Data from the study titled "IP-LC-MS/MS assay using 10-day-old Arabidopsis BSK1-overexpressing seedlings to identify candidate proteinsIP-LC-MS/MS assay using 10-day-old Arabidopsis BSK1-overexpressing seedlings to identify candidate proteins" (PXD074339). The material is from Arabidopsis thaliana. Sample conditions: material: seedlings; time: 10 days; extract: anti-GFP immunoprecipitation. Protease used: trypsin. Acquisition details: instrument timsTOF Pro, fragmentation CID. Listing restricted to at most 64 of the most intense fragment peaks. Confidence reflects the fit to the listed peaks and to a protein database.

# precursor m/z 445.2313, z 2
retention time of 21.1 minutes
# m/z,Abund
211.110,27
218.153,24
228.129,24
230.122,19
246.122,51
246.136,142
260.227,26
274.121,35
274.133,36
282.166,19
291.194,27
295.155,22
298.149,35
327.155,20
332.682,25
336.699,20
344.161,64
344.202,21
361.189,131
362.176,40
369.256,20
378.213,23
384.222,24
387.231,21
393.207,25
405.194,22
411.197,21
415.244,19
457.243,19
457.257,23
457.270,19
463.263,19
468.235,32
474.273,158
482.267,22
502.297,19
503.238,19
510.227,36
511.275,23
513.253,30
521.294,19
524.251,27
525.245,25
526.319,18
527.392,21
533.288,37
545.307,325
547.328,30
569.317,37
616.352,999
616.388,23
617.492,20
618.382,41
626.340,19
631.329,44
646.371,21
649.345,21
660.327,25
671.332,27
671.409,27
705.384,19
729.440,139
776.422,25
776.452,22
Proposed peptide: C[Carbamidomethyl]LAAIEGR, probability 99%
Modified residues: carbamidomethylation on C1; Formula: C36H64N12O12S; Theoretical neutral mass: 888.4487 Da; Share of listed intensity explained: 57%; Bonds covered: 5 of 7; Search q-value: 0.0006; Observed mass: 888.448 Da; Residues whose order the peaks leave open: E6-R8
Ions assigned: 361.19 (y3 +EGR), 474.27 (y4 +I), 545.31 (y5 +A), 616.35 (y6 +A), 729.44 (y7 +L), 274.12 (b2 +C[Carbamidomethyl]L), 344.16 (y3-NH3), 457.24 (y4-NH3), 327.16 (b3-H2O), 511.28 (b5-H2O), 369.26 (int. LAAI)